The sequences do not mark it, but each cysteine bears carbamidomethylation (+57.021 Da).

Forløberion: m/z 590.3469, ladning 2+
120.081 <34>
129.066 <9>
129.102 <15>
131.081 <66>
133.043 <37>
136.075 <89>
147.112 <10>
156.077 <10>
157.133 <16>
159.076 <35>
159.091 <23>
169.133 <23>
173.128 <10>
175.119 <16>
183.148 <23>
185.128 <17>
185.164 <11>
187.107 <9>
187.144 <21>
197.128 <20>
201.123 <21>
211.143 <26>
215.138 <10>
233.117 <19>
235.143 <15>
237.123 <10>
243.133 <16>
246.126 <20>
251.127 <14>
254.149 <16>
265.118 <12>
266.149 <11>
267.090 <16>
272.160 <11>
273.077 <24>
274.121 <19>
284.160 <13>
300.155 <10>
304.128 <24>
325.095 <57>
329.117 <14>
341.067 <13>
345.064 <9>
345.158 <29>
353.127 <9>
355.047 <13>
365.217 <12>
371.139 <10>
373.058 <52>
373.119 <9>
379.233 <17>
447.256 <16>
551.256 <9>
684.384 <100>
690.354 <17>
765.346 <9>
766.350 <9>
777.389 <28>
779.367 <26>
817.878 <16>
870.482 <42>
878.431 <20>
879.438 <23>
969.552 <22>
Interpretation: LPVSVPMPIAR
Chance of being right: 70%
Lower-ranked matches: none close
Observed mass: 1178.679 Da
Marked peaks: y1 at 175.119, a2 at 183.148, b2 at 211.143, b4-H2O at 379.233, y6 at 684.384, y8 at 870.482, y9 at 969.552

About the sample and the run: Derived from Homo sapiens. Experimental condition: strain: hTERT ipn02.3 2lambda Schwann cell line; material: cultured Schwann cells; genotype: NF2 knockout; clone: NF2 knockout clone 3; medium: DMEM with 10% fetal bovine serum; extract: multiplexed kinase inhibitor bead (MIB) enrichment. The protein sample was treated with trypsin for digestion. Instrument = Q Exactive HF; fragmentation = HCD.